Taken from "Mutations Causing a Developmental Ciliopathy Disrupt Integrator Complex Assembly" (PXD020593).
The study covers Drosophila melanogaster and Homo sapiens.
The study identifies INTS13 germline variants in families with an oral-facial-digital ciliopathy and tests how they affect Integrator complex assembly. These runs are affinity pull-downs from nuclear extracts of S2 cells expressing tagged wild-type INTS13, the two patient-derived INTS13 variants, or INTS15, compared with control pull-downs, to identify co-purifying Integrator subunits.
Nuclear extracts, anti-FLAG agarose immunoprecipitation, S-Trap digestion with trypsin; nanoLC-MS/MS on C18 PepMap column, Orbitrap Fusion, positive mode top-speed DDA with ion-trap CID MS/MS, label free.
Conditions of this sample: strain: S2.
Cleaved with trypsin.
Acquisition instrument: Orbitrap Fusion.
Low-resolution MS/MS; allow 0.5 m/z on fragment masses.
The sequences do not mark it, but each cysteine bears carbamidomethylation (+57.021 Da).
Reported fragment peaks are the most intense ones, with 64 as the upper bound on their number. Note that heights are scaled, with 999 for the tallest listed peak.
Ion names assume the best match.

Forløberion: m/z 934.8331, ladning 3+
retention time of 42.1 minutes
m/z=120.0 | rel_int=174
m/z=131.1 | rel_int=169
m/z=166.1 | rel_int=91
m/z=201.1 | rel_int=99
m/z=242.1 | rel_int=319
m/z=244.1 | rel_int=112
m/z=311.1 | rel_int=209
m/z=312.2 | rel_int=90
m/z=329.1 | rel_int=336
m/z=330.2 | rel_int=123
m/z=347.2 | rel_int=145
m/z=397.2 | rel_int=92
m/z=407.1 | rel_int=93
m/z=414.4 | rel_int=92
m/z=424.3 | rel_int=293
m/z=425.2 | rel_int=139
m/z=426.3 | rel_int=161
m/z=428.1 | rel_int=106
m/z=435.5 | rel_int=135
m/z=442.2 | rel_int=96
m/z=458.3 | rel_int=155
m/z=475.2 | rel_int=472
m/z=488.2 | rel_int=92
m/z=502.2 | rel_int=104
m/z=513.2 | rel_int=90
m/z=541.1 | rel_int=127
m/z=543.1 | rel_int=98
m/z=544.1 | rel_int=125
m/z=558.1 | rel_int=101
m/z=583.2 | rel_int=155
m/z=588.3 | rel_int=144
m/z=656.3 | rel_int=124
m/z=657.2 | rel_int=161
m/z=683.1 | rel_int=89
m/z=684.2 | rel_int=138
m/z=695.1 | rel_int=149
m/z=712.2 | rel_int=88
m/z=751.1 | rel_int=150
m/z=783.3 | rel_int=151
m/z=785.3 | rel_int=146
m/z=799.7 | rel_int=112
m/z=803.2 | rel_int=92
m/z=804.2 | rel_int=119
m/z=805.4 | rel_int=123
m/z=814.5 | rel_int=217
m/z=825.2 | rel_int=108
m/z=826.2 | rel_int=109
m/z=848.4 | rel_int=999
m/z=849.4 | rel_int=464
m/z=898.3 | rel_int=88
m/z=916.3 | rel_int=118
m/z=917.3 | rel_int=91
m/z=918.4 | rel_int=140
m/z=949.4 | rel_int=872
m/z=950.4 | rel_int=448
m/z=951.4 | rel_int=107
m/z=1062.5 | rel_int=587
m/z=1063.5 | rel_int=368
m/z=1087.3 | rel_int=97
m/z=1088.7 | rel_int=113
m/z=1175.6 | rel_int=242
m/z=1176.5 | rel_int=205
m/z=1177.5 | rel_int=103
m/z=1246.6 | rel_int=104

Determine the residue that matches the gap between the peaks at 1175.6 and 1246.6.
A difference of 71.0 is observed; it matches alanine (A), residue mass 71.0.

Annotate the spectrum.
347.2: y3 +SLK, 475.2: y4 +Q, 848.4: y7 +PYI, 949.4: y8 +T, 1062.5: y9 +L, 1175.6: y10 +L, 1246.6: y11 +A, 329.1: b3 +IQS, 442.2: b4 +I, 541.1: b5 +V, 656.3: b6 +D, 803.2: b7 +F, 916.3: b8 +I, 657.2: b12^2+, 814.5: b15^2+ +ENA, 785.3: b7-H2O, 898.3: b8-H2O, 805.4: b15-H2O^2+, 918.4: b17-H2O^2+, 242.1: b2 or y2-H2O, 588.3: y5 or y10^2+, 120.0: immonium F, 849.4: y7 isotope, 950.4: y8 isotope, 1063.5: y9 isotope, 1176.5: y10 isotope

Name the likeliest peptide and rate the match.
IQSIVDFIENGPENALLTPYIQSLK
Match probability: 0.99
Other contenders: nothing close

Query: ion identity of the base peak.
m/z 848.4 represents y7, namely the last 7 residues (PYIQSLK), charge 1+.

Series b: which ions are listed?
b3, b4, b5, b6, b7, b8, b12 and b15.

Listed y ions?
y3, y4, y7, y8, y9, y10 and y11.

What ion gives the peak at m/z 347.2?
Identity of m/z 347.2: y3 - the last 3 residues (SLK), charge 1+.